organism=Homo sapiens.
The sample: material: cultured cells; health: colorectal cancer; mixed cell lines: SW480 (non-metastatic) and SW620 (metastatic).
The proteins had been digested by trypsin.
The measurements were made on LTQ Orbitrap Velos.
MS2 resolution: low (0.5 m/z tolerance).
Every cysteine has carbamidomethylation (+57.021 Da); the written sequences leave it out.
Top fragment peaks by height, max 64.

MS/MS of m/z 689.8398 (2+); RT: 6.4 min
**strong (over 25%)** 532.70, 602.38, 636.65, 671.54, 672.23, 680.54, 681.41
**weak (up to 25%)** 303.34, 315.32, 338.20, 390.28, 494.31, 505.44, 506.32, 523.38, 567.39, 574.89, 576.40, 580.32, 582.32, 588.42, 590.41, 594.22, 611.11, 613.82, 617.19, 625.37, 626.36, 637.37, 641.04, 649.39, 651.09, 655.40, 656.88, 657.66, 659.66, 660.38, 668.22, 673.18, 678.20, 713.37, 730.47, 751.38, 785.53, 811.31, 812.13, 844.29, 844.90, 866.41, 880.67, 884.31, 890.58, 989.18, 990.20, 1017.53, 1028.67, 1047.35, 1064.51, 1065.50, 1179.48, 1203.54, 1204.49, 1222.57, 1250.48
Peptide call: KADGYNQPDSKR
P(correct): 99%
Close rivals: none
Modifications: none; Formula: C57H91N19O21; Calculated mass: 1377.6637 Da; Matched intensity: 33%; Cleavages seen: 10 of 11; Order taken from the database: G4-Y5
Fragment annotation: y2+ +KR (303.34), y3+ +S (390.28), y4+ +D (505.44), y5+ +P (602.38), y6+ +Q (730.47), y7+ +N (844.29), y9+ +GY (1064.51), y9++ (532.70), y10+ +D (1179.48), y10++ (590.41), y11+ +A (1250.48), b3+ +KAD (315.32), b6+ +GYN (649.39), b11+ (1204.49), y6-NH3+ (713.37), y9-NH3+ (1047.35), parent-H2O++ (680.54), y9+ isotope (1065.50)